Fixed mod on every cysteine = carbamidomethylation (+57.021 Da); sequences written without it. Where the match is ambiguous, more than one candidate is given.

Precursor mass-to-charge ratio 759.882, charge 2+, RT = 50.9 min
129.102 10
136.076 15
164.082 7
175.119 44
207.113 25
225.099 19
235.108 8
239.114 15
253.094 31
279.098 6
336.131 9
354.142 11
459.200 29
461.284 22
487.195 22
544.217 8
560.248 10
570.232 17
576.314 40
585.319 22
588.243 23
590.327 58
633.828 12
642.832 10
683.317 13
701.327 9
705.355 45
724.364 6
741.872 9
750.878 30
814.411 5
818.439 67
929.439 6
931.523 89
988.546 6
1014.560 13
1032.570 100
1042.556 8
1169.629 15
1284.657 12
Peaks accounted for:
136.08,imm. Y
175.12,y1
207.11,a2
225.10,DH-CO internal
235.11,b2
239.11,HT internal
253.09,DH internal
279.10,YD internal
336.13,DHT-H2O internal
354.14,DHT internal
459.20,a4
461.28,y4
487.20,b4
560.25,a5
570.23,b5-H2O
576.31,y10-H2O²⁺
585.32,y10²⁺
588.24,b5
590.33,y5
633.83,y11-H2O²⁺
642.83,y11²⁺
683.32,b6-H2O
701.33,b6
705.36,y6
724.36,y12²⁺
750.88,precursor-H2O²⁺
814.41,b7
818.44,y7
929.44,b8
931.52,y8
1014.56,y9-H2O
1032.57,y9
1169.63,y10
1284.66,y11
Peptide call: AYDHTLLDESAKR (99%)
Modified residues: none
Calculated mass: 1517.7474 Da
Source protein: Small ribosomal subunit protein uS10 (rpsJ, Q8RIF4)
Organism: Fusobacterium nucleatum

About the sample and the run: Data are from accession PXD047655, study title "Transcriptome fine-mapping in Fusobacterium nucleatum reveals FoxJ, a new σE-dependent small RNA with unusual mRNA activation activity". The sample derives from Fusobacterium nucleatum subsp. nucleatum ATCC 23726. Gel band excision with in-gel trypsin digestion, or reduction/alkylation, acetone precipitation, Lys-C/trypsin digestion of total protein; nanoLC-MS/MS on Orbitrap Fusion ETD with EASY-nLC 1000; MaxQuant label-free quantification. Cleavage enzyme: trypsin. The spectra come from Orbitrap Fusion, and fragmentation was by HCD.